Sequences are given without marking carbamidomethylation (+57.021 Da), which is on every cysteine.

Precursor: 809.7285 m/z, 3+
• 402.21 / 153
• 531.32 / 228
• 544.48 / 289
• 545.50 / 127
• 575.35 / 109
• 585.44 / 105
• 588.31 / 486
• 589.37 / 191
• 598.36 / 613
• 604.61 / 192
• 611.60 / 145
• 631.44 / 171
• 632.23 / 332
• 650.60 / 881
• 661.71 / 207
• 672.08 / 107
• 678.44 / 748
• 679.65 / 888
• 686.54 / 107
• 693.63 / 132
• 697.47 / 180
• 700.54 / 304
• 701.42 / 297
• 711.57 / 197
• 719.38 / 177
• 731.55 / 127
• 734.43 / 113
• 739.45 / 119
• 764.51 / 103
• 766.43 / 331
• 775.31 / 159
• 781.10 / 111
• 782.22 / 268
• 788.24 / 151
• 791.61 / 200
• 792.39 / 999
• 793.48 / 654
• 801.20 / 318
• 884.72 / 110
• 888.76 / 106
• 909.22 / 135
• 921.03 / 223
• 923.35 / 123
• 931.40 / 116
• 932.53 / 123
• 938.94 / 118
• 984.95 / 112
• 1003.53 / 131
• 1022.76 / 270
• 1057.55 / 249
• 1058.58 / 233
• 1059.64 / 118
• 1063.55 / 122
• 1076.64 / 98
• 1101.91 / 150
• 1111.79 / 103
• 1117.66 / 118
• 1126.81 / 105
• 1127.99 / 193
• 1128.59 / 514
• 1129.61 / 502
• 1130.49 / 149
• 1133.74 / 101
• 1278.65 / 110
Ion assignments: y3 (402.21); y4 (531.32); y5 (588.31); y5 iso1 (589.37); y12++ (650.60); b7 (700.54); y6 (701.42); y8 (931.40); b10 (1057.55); b11 (1128.59)
Top candidate: FGEPIGVEDLAPEAADDLGEVQR (prob. 0.90)
PTMs: none; Calculated mass: 2426.1601 Da; Precursor error: +1.4 ppm; Species: Myxococcus xanthus; Neutral mass: 2426.164 Da; Order not shown by the fragments: F1-V7, E8-L10, P12-A15, V21-R23

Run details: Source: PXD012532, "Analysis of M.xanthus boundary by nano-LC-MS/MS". The material is from Myxococcus xanthus DK 1622. Sample conditions: strain: DK1622; material: colony cells from interaction zone; medium: CTT agar (1.5%); pairing: wild type with wild type (non-boundary); genotype: wild type. Cleavage enzyme: trypsin. Instrument: LTQ Orbitrap Velos, CID. MS2 resolution: low (0.5 m/z tolerance).